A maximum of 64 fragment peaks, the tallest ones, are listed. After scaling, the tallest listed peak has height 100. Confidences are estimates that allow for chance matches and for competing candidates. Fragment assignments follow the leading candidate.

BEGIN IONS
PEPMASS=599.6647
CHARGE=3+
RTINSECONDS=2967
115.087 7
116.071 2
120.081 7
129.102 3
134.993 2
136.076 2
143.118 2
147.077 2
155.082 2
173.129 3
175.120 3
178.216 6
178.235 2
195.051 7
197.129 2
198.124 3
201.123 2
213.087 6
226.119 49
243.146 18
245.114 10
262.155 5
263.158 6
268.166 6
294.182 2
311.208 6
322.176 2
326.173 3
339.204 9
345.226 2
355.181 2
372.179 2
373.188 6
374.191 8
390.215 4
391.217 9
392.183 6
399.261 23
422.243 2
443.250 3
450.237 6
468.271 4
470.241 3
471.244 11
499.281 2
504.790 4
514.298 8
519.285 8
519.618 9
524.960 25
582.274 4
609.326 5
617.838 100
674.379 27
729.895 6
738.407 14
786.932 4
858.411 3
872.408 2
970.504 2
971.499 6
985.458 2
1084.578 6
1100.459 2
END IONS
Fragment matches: 175.120 -> y1, 345.226 -> y3, 504.790 -> y8++, 617.838 -> y10++, 674.379 -> y11++, 738.407 -> y12++, 786.932 -> y13++, 524.960 -> y13+++, 322.176 -> b3, 450.237 -> b4, 609.326 -> y10-NH3++, 729.895 -> y12-NH3++, 197.129 -> a2, 294.182 -> a3, 422.243 -> a4, 339.204 -> LPQ internal
Shortlist:
1) (-17.03)-QLPQIPEQIRHEAVR [low, 50%]
2) (-17.03)-QLPQIPEQLRHEAVR [low, 50%]
Leucine and isoleucine cannot be told apart here.

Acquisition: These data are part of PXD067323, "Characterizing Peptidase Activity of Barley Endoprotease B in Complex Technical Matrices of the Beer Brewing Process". The study covers Hordeum vulgare subsp. vulgare and Komagataella phaffii. Take into account that no protease digestion was applied to these peptides. Spectra were acquired by HCD fragmentation; the instrument was Orbitrap Fusion Lumos.